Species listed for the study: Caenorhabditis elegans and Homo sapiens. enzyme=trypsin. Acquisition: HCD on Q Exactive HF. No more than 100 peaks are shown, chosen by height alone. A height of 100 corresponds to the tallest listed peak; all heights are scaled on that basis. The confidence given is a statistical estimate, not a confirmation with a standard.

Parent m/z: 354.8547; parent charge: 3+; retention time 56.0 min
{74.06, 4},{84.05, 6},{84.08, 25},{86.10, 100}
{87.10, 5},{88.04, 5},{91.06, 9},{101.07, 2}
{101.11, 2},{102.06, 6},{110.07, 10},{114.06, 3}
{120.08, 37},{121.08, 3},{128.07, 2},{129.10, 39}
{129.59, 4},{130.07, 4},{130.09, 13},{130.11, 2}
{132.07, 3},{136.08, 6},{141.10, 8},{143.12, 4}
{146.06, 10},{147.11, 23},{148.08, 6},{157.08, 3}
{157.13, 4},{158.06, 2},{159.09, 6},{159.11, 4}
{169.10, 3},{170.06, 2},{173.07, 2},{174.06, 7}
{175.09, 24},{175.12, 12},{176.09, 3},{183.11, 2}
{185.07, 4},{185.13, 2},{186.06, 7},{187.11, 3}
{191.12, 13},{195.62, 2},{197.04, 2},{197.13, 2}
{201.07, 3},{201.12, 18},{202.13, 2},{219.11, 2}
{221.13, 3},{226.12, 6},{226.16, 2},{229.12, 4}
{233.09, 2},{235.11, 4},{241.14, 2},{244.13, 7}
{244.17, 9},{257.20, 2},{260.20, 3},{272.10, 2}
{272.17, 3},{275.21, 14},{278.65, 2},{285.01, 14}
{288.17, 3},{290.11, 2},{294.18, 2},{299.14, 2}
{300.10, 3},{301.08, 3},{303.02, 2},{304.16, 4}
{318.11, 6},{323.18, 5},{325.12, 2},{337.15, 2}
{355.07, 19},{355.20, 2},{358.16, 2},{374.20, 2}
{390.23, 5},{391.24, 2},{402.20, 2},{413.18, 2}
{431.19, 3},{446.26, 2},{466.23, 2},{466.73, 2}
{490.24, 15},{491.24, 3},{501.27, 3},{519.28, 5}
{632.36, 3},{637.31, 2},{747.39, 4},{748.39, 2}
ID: IW(ox)DLEDKK (fairly confident)
PTMs: oxidation on W2
Formula: C48H75N11O16
Calculated mass: 1061.5393 Da
Precursor mass error: +2.8 ppm
Share of listed intensity explained: 45%
Bond coverage: 6 of 7
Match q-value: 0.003
Observed mass: 1061.542 Da
Residues whose order the peaks leave open: I1-W2
Assigned peaks:
y1(2+) 74.06
E-H2O immonium 84.05
K-NH3 immonium 84.08
L/I immonium 86.10
L/I immonium iso1 87.10
D immonium 88.04
K immonium 101.11
E immonium 102.06
y1-H2O 129.10
y2-NH3(2+) 129.59
y1-NH3 130.09
y1 147.11
W immonium 159.09
y3-NH3(2+) 187.11
y3(2+) 195.62
y2-H2O 257.20
y2 275.21
a2 288.17
internal DLE 358.16
y6(2+) 374.20
y3 390.23
y3 iso1 391.24
b3-H2O 413.18
b3 431.19
y7-H2O(2+) 466.23
y7-NH3(2+) 466.73
y4-H2O 501.27
y4 519.28
y5 632.36
y6 747.39
y6 iso1 748.39